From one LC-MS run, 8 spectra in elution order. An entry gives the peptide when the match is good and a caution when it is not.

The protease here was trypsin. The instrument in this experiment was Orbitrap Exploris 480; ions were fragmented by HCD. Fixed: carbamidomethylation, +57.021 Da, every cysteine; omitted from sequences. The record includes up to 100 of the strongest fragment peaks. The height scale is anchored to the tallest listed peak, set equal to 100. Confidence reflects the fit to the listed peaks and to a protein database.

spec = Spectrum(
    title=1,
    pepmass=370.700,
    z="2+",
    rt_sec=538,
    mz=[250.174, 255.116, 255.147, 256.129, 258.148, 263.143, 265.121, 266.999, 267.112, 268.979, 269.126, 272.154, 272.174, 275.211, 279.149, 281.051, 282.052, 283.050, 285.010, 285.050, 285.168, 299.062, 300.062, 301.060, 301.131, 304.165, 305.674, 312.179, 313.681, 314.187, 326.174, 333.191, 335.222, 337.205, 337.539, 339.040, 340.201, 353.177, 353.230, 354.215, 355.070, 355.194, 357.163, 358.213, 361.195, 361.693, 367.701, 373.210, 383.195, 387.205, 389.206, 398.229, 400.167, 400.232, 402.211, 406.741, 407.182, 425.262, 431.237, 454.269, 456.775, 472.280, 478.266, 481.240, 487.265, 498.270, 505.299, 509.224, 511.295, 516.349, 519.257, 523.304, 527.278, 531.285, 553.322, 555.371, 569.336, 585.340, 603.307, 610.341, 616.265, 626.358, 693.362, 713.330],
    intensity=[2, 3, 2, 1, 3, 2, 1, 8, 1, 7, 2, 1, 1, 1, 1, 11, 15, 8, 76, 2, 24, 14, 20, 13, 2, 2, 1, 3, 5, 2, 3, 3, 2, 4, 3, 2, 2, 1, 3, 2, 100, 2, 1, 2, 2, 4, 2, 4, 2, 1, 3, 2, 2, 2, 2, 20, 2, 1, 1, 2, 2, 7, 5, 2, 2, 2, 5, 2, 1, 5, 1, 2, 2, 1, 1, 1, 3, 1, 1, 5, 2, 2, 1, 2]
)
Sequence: NGPVPEK
Match confidence: about even
Other contenders: NGVPPEK, less likely
Assignments under the best match: 258.148 = y2-H2O; 269.126 = b3; 285.168 = y5²⁺; 313.681 = y6²⁺; 355.194 = y3-H2O; 361.693 = p-H2O²⁺; 373.210 = y3; 454.269 = y4-H2O; 472.280 = y4; 569.336 = y5; 626.358 = y6

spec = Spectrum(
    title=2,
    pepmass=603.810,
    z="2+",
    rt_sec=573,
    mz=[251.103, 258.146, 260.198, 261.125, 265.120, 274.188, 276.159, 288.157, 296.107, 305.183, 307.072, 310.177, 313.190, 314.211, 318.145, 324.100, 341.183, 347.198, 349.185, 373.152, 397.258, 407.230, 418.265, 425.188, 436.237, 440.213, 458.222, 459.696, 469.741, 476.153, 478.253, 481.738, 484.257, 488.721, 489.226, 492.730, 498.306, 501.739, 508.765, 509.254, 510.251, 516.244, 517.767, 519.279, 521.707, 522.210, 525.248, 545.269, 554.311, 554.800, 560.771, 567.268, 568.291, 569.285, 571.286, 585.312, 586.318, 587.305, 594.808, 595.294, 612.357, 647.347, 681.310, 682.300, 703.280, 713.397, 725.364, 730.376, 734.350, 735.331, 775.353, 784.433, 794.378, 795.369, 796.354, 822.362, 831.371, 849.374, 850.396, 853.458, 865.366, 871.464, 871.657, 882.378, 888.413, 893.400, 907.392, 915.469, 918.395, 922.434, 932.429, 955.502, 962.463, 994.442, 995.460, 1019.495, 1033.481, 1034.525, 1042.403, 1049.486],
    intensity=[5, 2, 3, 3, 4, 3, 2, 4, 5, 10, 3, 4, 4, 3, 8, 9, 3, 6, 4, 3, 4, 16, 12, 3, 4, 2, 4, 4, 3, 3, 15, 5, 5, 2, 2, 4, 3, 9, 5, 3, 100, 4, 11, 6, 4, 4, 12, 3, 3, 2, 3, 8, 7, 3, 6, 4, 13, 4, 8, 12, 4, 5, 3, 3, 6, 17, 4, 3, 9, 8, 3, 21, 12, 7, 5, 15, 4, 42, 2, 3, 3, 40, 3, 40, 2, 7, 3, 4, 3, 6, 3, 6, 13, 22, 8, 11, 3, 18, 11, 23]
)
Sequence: ATYSATNTHLK
Match confidence: almost certain
Molecular formula: C52H83N15O18
Monoisotopic mass: 1205.6041 Da
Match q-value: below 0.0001
Assignments: 260.198 = y2; 318.145 = b3-H2O; 397.258 = y3; 436.237 = y8²⁺; 498.306 = y4; 508.765 = y9-H2O²⁺; 509.254 = y9-NH3²⁺; 517.767 = y9²⁺; 568.291 = y10²⁺; 594.808 = p-H2O²⁺; 595.294 = p-NH3²⁺; 612.357 = y5; 713.397 = y6; 784.433 = y7; 853.458 = y8-H2O; 871.464 = y8; 1034.525 = y9
Probably co-isolated: SASIDYSHAEK [z=2] - 276.159 = y2; 484.257 = y4; 571.286 = y5; 734.350 = y6; 849.374 = y7; 962.463 = y8

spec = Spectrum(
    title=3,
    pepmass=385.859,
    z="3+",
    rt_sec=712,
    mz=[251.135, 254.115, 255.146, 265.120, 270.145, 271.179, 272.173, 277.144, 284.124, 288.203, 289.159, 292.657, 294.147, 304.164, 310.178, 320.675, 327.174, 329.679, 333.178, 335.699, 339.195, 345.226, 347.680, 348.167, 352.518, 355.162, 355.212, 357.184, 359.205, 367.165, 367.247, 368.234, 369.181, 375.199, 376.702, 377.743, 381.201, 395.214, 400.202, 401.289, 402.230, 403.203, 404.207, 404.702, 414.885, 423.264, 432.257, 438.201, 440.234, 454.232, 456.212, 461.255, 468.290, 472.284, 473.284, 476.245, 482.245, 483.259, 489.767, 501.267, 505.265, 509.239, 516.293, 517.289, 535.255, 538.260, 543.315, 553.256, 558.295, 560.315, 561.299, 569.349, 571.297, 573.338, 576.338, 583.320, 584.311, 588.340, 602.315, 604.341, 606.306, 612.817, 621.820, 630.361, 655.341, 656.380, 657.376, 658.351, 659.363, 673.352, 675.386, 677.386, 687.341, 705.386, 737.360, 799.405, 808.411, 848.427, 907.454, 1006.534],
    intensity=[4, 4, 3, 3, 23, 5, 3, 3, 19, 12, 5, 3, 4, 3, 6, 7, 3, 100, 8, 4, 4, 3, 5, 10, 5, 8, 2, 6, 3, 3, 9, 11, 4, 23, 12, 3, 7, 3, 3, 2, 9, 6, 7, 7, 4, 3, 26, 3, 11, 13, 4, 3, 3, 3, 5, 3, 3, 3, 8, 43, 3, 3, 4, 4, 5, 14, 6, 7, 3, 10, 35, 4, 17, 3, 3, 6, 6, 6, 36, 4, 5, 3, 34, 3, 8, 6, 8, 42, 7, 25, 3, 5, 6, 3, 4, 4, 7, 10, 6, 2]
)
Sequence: ENISEDLHAK
Match confidence: highly likely
Molecular formula: C48H78N14O19
Monoisotopic mass: 1154.5568 Da
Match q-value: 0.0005
Assignments: 347.680 = y6-H2O²⁺; 348.167 = y6-NH3²⁺; 355.212 = y3; 357.184 = b3; 400.202 = y7²⁺; 468.290 = y4; 583.320 = y5; 799.405 = y7

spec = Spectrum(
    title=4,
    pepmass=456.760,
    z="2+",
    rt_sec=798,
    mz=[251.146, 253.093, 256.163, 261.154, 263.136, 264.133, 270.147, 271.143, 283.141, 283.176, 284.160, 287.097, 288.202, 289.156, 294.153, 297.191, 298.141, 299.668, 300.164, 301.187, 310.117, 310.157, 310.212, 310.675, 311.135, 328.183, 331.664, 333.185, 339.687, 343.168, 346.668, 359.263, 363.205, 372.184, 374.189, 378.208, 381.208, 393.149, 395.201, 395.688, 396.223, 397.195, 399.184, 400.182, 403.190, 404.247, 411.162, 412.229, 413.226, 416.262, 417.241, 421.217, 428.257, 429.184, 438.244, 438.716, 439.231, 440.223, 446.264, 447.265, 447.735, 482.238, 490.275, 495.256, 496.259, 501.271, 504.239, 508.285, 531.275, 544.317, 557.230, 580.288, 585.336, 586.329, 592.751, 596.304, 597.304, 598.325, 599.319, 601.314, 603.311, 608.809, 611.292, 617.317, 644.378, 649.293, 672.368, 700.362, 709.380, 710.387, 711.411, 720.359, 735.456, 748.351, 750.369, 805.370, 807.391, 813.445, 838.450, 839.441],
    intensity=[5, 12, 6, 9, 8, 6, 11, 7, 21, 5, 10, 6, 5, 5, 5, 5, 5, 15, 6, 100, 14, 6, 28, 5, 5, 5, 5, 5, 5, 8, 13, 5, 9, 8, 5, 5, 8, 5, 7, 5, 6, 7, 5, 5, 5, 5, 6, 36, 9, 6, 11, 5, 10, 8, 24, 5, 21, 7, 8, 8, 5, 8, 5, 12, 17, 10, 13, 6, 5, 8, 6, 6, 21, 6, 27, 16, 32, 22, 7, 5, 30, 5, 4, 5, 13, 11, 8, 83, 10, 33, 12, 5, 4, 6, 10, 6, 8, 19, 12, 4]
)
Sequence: VLPDAEIR
Match confidence: highly likely
Molecular formula: C40H69N11O13
Monoisotopic mass: 911.5076 Da
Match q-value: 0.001
Assignments: 288.202 = y2; 310.212 = b3; 417.241 = y3; 603.311 = y5; 700.362 = y6; 813.445 = y7

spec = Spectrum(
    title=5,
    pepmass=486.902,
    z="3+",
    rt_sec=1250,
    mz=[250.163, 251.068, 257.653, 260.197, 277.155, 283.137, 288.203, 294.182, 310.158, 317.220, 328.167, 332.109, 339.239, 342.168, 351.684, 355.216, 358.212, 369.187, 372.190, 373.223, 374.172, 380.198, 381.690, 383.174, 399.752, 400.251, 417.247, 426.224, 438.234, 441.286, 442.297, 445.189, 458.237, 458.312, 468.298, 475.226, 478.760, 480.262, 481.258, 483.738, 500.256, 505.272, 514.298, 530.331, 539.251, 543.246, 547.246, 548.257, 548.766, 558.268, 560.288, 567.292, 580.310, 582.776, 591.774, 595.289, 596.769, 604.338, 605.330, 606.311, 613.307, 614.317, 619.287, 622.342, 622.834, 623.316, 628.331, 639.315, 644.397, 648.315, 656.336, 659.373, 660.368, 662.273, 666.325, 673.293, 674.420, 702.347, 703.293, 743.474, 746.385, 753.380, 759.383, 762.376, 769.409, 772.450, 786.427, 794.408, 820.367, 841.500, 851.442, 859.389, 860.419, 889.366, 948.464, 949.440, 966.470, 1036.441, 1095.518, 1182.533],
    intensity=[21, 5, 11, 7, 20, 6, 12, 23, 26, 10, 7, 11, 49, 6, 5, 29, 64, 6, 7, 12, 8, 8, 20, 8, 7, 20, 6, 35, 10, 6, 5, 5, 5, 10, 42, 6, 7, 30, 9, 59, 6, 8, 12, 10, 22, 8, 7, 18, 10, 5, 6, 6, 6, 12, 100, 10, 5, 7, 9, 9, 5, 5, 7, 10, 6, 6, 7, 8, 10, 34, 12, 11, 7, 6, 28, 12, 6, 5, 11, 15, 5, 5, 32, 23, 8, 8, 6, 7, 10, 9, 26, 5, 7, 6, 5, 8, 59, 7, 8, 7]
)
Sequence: YLSSVLFADLSDE
Match confidence: about even
Assignments: 277.155 = b2; 332.109 = y3-H2O; 445.189 = y4-H2O; 1095.518 = y10; 1182.533 = y11

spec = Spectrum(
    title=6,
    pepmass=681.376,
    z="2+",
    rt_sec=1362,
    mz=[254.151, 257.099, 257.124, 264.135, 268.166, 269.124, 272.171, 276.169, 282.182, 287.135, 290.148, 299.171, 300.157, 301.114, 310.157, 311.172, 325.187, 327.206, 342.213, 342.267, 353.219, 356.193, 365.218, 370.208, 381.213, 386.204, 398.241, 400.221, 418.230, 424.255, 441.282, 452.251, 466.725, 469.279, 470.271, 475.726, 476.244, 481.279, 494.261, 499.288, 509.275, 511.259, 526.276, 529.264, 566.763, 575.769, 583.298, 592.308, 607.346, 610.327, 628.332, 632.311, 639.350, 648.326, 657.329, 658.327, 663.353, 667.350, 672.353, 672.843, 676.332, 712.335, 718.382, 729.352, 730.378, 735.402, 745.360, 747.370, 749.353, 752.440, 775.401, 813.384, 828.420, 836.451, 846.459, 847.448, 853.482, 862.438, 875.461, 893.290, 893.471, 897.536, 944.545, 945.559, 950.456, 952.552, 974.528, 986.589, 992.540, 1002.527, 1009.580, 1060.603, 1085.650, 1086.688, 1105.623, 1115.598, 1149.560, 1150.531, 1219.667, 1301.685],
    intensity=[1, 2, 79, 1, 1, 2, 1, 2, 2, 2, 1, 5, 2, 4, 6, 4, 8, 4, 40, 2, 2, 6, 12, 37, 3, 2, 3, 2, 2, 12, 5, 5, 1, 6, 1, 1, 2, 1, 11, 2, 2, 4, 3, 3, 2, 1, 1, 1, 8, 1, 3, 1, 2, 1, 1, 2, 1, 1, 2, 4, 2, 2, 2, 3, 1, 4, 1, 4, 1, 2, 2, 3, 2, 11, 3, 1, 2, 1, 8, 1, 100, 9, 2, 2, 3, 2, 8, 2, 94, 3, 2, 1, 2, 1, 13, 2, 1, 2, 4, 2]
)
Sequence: AANIVGTQIEFAK
Match confidence: almost certain
Molecular formula: C61H100N16O19
Monoisotopic mass: 1360.7351 Da
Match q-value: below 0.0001
Assignments: 257.124 = b3; 269.124 = int GTQ-H2O; 287.135 = int GTQ; 299.171 = int ANI; 342.213 = a4; 365.218 = y3; 370.208 = b4; 386.204 = int VGTQ; 398.241 = int ANIV; 400.221 = int GTQI; 441.282 = a5; 452.251 = b5-NH3; 469.279 = b5; 494.261 = y4; 509.275 = b6-NH3; 607.346 = y5; 718.382 = y6-NH3; 735.402 = y6; 836.451 = y7; 875.461 = y8-H2O; 893.471 = y8; 974.528 = y9-H2O; 992.540 = y9; 1105.623 = y10; 1219.667 = y11

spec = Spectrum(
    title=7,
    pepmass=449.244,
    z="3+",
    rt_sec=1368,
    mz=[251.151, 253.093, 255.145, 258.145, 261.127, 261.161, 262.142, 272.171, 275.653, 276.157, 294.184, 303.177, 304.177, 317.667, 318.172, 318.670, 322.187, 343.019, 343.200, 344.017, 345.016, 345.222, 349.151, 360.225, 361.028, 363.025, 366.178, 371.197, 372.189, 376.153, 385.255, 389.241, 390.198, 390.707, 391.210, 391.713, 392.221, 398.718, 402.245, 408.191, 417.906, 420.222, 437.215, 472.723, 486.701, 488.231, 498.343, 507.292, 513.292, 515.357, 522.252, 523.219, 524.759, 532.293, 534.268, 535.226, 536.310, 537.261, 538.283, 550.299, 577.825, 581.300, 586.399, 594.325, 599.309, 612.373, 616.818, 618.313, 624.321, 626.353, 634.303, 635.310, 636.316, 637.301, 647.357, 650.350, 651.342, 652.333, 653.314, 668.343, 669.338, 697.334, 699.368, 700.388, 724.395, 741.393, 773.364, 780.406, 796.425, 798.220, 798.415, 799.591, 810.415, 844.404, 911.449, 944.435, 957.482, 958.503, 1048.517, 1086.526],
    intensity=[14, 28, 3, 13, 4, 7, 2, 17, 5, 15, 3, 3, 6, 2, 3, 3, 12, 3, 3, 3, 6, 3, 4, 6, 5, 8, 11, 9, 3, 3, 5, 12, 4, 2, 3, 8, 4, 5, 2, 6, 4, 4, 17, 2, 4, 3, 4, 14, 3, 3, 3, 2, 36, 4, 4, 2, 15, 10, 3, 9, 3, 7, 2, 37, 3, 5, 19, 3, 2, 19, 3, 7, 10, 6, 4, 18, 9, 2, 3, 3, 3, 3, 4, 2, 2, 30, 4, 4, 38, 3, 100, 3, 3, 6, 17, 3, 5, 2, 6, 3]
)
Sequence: IALHDPYFIEK
Match confidence: almost certain
Molecular formula: C65H96N14O17
Monoisotopic mass: 1344.7078 Da
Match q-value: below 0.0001
Assignments: 258.145 = y2-H2O; 275.653 = b5²⁺; 276.157 = y2; 322.187 = int ALH; 366.178 = int LHD; 376.153 = int DPY; 389.241 = y3; 390.198 = y6-NH3²⁺; 398.718 = y6²⁺; 408.191 = int PYF; 437.215 = int ALHD; 523.219 = int DPYF; 524.759 = y8²⁺; 532.293 = b5-H2O; 536.310 = y4; 550.299 = b5; 581.300 = y9²⁺; 616.818 = y10²⁺; 647.357 = b6; 699.368 = y5; 796.425 = y6; 810.415 = b7; 911.449 = y7; 957.482 = b8; 1048.517 = y8
Probably co-isolated: VGFSFNVK [z=2] - 360.225 = y3; 507.292 = y4; 594.325 = y5; 741.393 = y6; 798.415 = y7

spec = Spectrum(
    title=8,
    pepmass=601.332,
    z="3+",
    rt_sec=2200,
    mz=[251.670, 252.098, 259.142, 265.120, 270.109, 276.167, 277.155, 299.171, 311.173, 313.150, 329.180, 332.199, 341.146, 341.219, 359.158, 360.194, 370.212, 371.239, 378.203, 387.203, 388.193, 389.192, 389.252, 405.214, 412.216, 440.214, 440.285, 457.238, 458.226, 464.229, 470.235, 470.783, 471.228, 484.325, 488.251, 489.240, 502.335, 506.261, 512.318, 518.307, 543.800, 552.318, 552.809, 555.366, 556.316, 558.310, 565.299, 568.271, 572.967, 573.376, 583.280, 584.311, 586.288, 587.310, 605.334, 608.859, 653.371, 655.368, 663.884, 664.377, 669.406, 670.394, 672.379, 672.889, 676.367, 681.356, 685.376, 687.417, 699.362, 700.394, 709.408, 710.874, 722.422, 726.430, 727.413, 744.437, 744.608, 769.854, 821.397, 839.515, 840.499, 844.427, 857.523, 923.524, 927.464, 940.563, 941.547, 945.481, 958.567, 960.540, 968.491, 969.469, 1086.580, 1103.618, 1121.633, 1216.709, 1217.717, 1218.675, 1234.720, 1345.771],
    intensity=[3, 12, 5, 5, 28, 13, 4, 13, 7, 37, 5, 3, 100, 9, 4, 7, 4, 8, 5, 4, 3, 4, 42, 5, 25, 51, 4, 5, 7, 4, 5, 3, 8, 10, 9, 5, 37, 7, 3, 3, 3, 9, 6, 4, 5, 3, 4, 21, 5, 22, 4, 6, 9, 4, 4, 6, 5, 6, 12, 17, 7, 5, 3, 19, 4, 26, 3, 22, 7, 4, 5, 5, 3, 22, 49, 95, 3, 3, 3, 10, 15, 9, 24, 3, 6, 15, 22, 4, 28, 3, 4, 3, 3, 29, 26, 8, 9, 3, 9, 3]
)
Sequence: NTLEQIFKM[+15.9949]PVPAGIK
Match confidence: highly likely
Molecular formula: C82H136N20O23S
Monoisotopic mass: 1800.9808 Da
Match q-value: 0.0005
Assignments: 311.173 = b3-H2O; 329.180 = b3; 341.219 = y7²⁺; 440.214 = b4-H2O; 458.226 = b4; 543.800 = y10-NH3²⁺; 552.318 = y10²⁺; 568.271 = b5-H2O; 586.288 = b5; 608.859 = y11²⁺; 664.377 = y12-NH3²⁺; 672.889 = y12²⁺; 681.356 = b6-H2O; 699.362 = b6; 1086.580 = y10-NH3; 1103.618 = y10; 1216.709 = y11; 1217.717 = y11 isotope